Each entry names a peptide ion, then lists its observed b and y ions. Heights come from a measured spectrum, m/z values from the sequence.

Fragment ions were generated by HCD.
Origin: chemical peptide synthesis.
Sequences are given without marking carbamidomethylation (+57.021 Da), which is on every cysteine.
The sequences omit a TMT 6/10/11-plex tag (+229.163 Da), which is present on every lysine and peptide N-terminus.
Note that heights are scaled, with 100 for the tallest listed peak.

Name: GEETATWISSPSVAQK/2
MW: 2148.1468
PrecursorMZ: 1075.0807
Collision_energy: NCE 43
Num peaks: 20
287.192 22 b(1)+
376.276 67 y(1)+
416.234 55 b(2)+
504.334 43 y(2)+
545.277 77 b(3)+
575.371 53 y(3)+
646.325 69 b(4)+
674.440 12 y(4)+
717.362 75 b(5)+
761.472 6 y(5)+
818.409 100 b(6)+
858.525 39 y(6)+
945.557 10 y(7)+
1004.489 31 b(7)+
1032.589 18 y(8)+
1117.573 15 b(8)+
1145.673 6 y(9)+
1204.605 6 b(9)+
1291.637 2 b(10)+
1331.752 2 y(10)+

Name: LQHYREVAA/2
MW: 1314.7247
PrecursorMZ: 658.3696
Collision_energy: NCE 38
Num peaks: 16
161.092 16 y(2)+
260.160 3 y(3)+
343.254 100 b(1)+
386.221 16 b(4)++
464.272 63 b(5)++
471.313 87 b(2)+
528.793 100 b(6)++
545.304 26 y(5)+
578.327 79 b(7)++
608.372 84 b(3)+
613.846 66 b(8)++
708.367 34 y(6)+
771.435 26 b(4)+
845.426 42 y(7)+
973.485 63 y(8)+
1056.579 3 b(6)+

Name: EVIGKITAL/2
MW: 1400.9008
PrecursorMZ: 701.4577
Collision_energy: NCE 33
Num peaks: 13
359.213 53 b(1)+
458.281 40 b(2)+
493.326 41 b(5)++
549.868 69 b(6)++
571.365 31 b(3)+
600.392 92 b(7)++
628.387 7 b(4)+
635.910 100 b(8)++
774.529 5 y(5)+
831.550 40 y(6)+
944.634 28 y(7)+
985.645 2 b(5)+
1043.703 24 y(8)+

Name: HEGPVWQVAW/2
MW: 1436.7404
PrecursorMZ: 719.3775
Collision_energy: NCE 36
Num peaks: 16
205.097 20 y(1)+
276.134 11 y(2)+
367.229 16 b(1)+
375.211 34 b(5)++
468.250 30 b(6)++
496.272 24 b(2)+
532.280 58 b(7)++
553.293 35 b(3)+
581.814 6 b(8)++
617.333 1 b(9)++
650.346 5 b(4)+
749.414 100 b(5)+
935.494 36 b(6)+
1063.552 17 b(7)+
1162.621 3 b(8)+
1233.658 1 b(9)+

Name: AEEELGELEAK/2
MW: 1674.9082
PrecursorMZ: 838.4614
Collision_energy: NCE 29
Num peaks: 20
301.207 47 b(1)+
376.276 83 y(1)+
430.250 55 b(2)+
447.313 100 y(2)+
559.292 63 b(3)+
576.355 39 y(3)+
688.335 91 b(4)+
689.440 49 y(4)+
801.419 78 b(5)+
818.482 20 y(5)+
858.441 26 b(6)+
875.504 92 y(6)+
987.483 71 b(7)+
988.588 46 y(7)+
1100.567 39 b(8)+
1117.630 36 y(8)+
1229.610 70 b(9)+
1246.673 26 y(9)+
1300.647 25 b(10)+
1375.715 25 y(10)+

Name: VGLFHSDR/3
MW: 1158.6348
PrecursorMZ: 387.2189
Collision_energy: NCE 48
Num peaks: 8
175.119 63 y(1)+
257.622 5 y(4)++
290.146 6 y(2)+
329.239 52 b(1)+
377.178 27 y(3)+
386.260 100 b(2)+
499.344 9 b(3)+
514.237 4 y(4)+

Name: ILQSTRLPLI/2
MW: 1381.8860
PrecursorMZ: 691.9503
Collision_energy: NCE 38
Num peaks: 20
132.102 2 y(1)+
245.186 10 y(2)+
342.239 36 y(3)+
343.254 79 b(1)+
455.323 9 y(4)+
456.338 36 b(2)+
464.793 100 b(6)++
521.335 24 b(7)++
569.861 19 b(8)++
584.397 31 b(3)+
611.424 6 y(5)+
626.403 28 b(9)++
671.429 18 b(4)+
712.472 7 y(6)+
772.477 9 b(5)+
799.504 18 y(7)+
927.562 34 y(8)+
928.578 15 b(6)+
1040.646 60 y(9)+
1041.662 30 b(7)+

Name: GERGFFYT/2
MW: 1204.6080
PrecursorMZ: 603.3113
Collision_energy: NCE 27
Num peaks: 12
120.066 6 y(1)+
283.129 16 y(2)+
315.182 4 b(4)++
388.716 5 b(5)++
416.234 6 b(2)+
430.197 2 y(3)+
462.250 22 b(6)++
543.782 100 b(7)++
776.425 3 b(5)+
790.388 6 y(6)+
923.494 10 b(6)+
1086.557 4 b(7)+

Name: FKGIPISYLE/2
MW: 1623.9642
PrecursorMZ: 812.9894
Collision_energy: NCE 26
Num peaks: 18
148.060 2 y(1)+
261.145 12 y(2)+
377.239 2 b(1)+
424.208 2 y(3)+
501.331 3 b(5)++
511.240 2 y(4)+
557.873 37 b(6)++
601.389 44 b(7)++
682.921 84 b(8)++
721.377 22 y(6)+
734.497 3 b(2)+
739.463 100 b(9)++
791.518 3 b(3)+
904.602 33 b(4)+
1114.739 6 b(6)+
1201.771 5 b(7)+
1248.740 1 y(9)+
1364.834 3 b(8)+

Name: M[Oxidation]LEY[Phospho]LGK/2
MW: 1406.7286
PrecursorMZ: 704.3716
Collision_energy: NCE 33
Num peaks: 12
376.276 59 y(1)+
377.206 100 b(1)+
433.297 87 y(2)+
490.290 32 b(2)+
516.272 6 y(6)++
546.381 45 y(3)+
619.332 26 b(3)+
789.411 54 y(4)+
862.362 14 b(4)+
918.453 32 y(5)+
975.446 10 b(5)+
1031.538 65 y(6)+

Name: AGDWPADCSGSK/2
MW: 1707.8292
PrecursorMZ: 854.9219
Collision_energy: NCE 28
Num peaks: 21
301.207 8 b(1)+
358.229 3 b(2)+
376.276 6 y(1)+
463.308 3 y(2)+
473.256 100 b(3)+
520.329 5 y(3)+
525.758 3 y(8)++
607.361 5 y(4)+
618.798 1 y(9)++
659.335 21 b(4)+
756.388 1 b(5)+
767.392 28 y(5)+
827.425 2 b(6)+
882.419 4 y(6)+
942.452 18 b(7)+
953.456 3 y(7)+
1050.509 19 y(8)+
1102.483 1 b(8)+
1236.588 21 y(9)+
1351.615 2 y(10)+
1408.636 2 y(11)+

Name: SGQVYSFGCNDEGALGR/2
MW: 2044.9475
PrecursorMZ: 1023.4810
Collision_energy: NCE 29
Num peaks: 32
175.119 18 y(1)+
232.140 11 y(2)+
317.202 21 b(1)+
345.224 8 y(3)+
374.224 13 b(2)+
416.262 4 y(4)+
473.283 50 y(5)+
502.282 64 b(3)+
601.351 62 b(4)+
602.326 100 y(6)+
717.353 9 y(7)+
764.414 55 b(5)+
831.396 9 y(8)+
851.446 35 b(6)+
991.426 5 y(9)+
998.514 25 b(7)+
1048.448 34 y(10)+
1055.536 11 b(8)+
1195.516 24 y(11)+
1215.567 9 b(9)+
1282.548 48 y(12)+
1329.609 10 b(10)+
1444.636 55 b(11)+
1445.611 75 y(13)+
1544.680 22 y(14)+
1573.679 16 b(12)+
1630.701 5 b(13)+
1672.738 5 y(15)+
1701.738 10 b(14)+
1729.760 19 y(16)+
1814.822 4 b(15)+
1871.843 11 b(16)+

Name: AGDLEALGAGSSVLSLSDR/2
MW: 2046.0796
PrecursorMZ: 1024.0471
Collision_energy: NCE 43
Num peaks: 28
175.119 57 y(1)+
290.146 5 y(2)+
301.207 18 b(1)+
358.229 8 b(2)+
377.178 6 y(3)+
473.256 100 b(3)+
490.262 6 y(4)+
577.294 8 y(5)+
586.340 17 b(4)+
690.378 5 y(6)+
715.382 47 b(5)+
786.419 33 b(6)+
789.446 3 y(7)+
876.479 3 y(8)+
899.504 11 b(7)+
956.525 10 b(8)+
963.511 2 y(9)+
1020.532 4 y(10)+
1027.562 4 b(9)+
1084.584 2 b(10)+
1091.569 2 y(11)+
1148.591 9 y(12)+
1171.616 2 b(11)+
1258.648 2 b(12)+
1261.675 4 y(13)+
1332.712 6 y(14)+
1461.754 2 y(15)+
1574.838 6 y(16)+